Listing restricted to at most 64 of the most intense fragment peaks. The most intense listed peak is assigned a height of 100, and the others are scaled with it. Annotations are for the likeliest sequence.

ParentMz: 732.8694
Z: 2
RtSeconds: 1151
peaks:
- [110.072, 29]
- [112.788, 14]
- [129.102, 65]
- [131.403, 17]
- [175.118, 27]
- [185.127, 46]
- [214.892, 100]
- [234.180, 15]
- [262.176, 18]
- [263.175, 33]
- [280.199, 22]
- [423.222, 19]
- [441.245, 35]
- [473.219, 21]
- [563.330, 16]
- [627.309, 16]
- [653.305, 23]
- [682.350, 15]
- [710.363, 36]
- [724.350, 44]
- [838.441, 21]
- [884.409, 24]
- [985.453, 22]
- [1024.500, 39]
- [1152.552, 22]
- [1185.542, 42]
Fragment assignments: 185.127: y1, 441.245: y3, 627.309: y5, 884.409: y7, 985.453: y8, 1185.542: y10, 280.199: b2, 710.363: b6, 838.441: b7, 1024.500: b9, 1152.552: b10, 263.175: b2-17, 724.350: prec-17^2
Best hit: LR[Label:13C(6)15N(4)]AETEQGEQQR[Label:13C(6)15N(4)] (near certain, 99%)
Modified residues: a heavy SILAC label on R2 and a heavy SILAC label on R12 | Theoretical neutral mass: 1463.7232 Da | Precursor error: +0.7 ppm | Matched intensity: 51% | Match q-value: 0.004 | Protein match: Plectin (Plec, Q9QXS1) | Species: Mus musculus

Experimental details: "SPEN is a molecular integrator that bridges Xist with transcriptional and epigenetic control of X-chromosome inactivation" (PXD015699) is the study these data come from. Origin (species): Mus musculus. The sample: material: nuclear extract; extract: GFP-trap immunoprecipitate. Protease used: trypsin. These are HCD spectra acquired on Q Exactive HF-X.